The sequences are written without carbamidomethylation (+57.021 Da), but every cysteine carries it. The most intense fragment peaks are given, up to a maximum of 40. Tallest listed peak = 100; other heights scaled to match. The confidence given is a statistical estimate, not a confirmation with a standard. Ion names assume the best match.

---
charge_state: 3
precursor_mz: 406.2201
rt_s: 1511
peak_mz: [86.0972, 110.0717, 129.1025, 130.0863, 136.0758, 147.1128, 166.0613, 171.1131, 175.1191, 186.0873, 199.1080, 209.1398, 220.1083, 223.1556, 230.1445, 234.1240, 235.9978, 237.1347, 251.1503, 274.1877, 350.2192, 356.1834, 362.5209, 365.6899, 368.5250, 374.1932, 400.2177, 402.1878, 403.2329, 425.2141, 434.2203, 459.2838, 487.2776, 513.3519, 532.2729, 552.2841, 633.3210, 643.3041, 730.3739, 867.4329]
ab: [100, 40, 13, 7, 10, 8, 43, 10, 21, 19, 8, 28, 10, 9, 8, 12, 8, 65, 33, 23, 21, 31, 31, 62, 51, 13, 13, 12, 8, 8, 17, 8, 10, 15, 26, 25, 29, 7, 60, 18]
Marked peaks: 175.1191 [y1 +R] | 274.1877 [y2 +V] | 403.2329 [y3 +E] | 532.2729 [y4 +E] | 633.3210 [y5 +T] | 730.3739 [y6 +P] | 365.6899 [y6²⁺] | 867.4329 [y7 +H] | 434.2203 [y7²⁺] | 552.2841 [y9²⁺ +HV] | 368.5250 [y9³⁺] | 251.1503 [b2 +IH] | 350.2192 [b3 +V] | 487.2776 [b4 +H] | 425.2141 [y7-H2O²⁺] | 223.1556 [a2] | 459.2838 [a4] | 400.2177 [precursor-H2O³⁺] | 171.1131 [int PT-CO] | 199.1080 [int PT] | 209.1398 [int HV-CO] | 237.1347 [int HV] | 374.1932 [int HVH] | 86.0972 [immonium L/I] | 110.0717 [immonium H]
ID: IHVHPTEEVR
Confidence: almost certain
Could also be: none close
Formula: C53H85N17O16
Mass error: +2.0 ppm
Share of listed intensity explained: 75%
Species: Pristionchus pacificus
Observed mass: 1215.638 Da

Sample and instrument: Species in the dataset: Caenorhabditis briggsae and Pristionchus pacificus. Recorded for this sample: material: whole animals (gravid adults); genotype: wild type; treatment: IgG control (rabbit IgG); time: adult; extract: immunoprecipitation. Enzyme: trypsin. Fragmentation was carried out by HCD, with Q Exactive Plus as the instrument.